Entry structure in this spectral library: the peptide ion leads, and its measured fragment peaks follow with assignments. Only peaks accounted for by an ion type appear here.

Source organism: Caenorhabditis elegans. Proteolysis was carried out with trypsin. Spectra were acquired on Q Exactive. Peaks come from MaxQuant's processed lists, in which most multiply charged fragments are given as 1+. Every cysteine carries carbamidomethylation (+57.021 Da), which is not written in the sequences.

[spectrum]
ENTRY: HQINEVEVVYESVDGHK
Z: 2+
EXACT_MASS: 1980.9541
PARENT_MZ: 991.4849
# m/z|Abund|Ion
266.125|1.00|b2+
1716.843|0.79|y15+
341.193|0.37|y3+
249.097|0.35|b2-NH3+
642.320|0.30|y6+
1033.496|0.29|y9+
934.427|0.24|y8+
1603.749|0.21|y14+
1261.606|0.16|y11+
949.471|0.15|b8+
361.196|0.13|b3-H2O+
982.483|0.10|prec-H2O++
379.207|0.10|b3+
721.355|0.10|b6+
622.293|0.08|b5+
1048.543|0.08|b9+
248.112|0.07|b2-H2O+
456.214|0.07|y4+
1132.574|0.07|y10+
850.407|0.06|b7+
Estimated confidence: secure

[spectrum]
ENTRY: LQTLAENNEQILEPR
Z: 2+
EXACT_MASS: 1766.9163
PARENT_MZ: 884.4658
# m/z|Abund|Ion
272.171|1.00|y2+
1526.775|0.51|y13+
1241.620|0.30|y10+
1312.638|0.25|y11+
401.214|0.21|y3+
242.151|0.21|b2+
343.199|0.19|b3+
1112.585|0.13|y9+
514.293|0.12|y4+
175.119|0.10|y1+
Estimated confidence: secure

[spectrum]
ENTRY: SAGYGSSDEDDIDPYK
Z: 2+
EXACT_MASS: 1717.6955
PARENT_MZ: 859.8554
# m/z|Abund|Ion
407.228|1.00|y3+
1340.550|0.86|y12+
216.098|0.34|b3+
1109.467|0.22|y9+
1283.528|0.16|y11+
159.077|0.12|b2+
522.254|0.10|y4+
865.390|0.10|y7+
310.175|0.08|y2+
Estimated confidence: secure

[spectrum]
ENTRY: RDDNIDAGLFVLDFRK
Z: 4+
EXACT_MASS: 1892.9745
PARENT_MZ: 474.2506
# m/z|Abund|Ion
501.204|1.00|b4+
387.162|0.42|b3+
450.280|0.32|y3+
678.389|0.28|y5+
244.092|0.19|internal DAG
777.460|0.14|y6+
925.537|0.10|y7+ M+1
924.536|0.09|y7+
565.310|0.07|y4+
187.071|0.06|internal DA
247.144|0.05|internal FV
462.767|0.05|y7++
219.149|0.04|internal FV-CO
586.294|0.03|a5+
614.297|0.03|b5+
389.233|0.03|y6++
Estimated confidence: secure